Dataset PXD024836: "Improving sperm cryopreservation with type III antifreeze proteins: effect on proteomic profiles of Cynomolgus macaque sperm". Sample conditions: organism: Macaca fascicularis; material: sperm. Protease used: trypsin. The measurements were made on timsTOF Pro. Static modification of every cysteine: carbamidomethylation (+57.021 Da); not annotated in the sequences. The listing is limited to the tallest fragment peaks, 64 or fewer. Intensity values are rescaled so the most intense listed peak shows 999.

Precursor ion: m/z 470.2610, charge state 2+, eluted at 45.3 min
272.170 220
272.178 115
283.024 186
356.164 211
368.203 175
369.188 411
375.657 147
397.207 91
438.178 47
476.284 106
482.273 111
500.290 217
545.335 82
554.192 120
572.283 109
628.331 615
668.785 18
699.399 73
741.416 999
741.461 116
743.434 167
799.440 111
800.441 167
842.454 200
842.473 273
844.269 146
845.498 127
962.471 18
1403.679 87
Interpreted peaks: 272.170: y2 +PR | 628.331: y5 +EIN | 741.416: y6 +L | 842.473: y7 +T | 368.203: y3-H2O | 369.188: y3-NH3 | 482.273: y4-NH3
Assignment: PTLEINPR, probability 99%
Molecular formula: C41H70N12O13
Precursor error: -11.8 ppm
Bonds covered: 4 of 7
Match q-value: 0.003
Neutral mass: 938.507 Da
Specificity: one end was not made by the enzyme
Residues whose order the peaks leave open: E4-N6, P7-R8